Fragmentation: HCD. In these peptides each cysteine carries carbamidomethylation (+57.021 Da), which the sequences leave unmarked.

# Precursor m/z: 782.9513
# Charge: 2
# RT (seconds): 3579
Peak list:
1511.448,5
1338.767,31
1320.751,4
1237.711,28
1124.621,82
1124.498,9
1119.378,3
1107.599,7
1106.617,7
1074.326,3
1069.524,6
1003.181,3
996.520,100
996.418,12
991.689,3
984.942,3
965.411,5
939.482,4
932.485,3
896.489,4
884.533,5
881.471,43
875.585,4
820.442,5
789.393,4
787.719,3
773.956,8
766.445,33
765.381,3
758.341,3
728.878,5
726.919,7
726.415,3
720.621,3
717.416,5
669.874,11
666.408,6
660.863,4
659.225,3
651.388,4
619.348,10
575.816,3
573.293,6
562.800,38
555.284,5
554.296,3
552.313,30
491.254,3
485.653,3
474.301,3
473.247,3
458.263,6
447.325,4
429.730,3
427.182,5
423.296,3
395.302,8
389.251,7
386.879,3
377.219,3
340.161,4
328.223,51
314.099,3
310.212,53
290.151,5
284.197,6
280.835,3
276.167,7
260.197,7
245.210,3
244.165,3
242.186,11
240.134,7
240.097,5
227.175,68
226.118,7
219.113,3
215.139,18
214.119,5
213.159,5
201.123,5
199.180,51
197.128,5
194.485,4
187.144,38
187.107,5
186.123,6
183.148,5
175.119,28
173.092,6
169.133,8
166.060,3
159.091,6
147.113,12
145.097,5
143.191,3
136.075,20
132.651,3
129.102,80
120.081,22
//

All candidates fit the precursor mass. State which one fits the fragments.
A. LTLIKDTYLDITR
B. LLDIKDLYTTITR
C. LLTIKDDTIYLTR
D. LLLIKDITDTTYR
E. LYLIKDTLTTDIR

C: LLTIKDDTIYLTR. Matches among the b and y ions: 9 for A, 6 for B, 11 for C, 4 for D and 2 for E.

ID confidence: 0.99
Fragment assignments: 136.075 -> imm(Y); 175.119 -> y_1+; 199.180 -> a_2+; 227.175 -> b_2+; 276.167 -> y_2+; 310.212 -> b_3-H2O+; 328.223 -> b_3+; 389.251 -> y_3+; 423.296 -> b_4-H2O+; 458.263 -> int. TIKD; 552.313 -> y_4+; 562.800 -> y_9++; 619.348 -> y_10++; 660.863 -> y_11-H2O++; 726.415 -> y_12++; 766.445 -> y_6+; 881.471 -> y_7+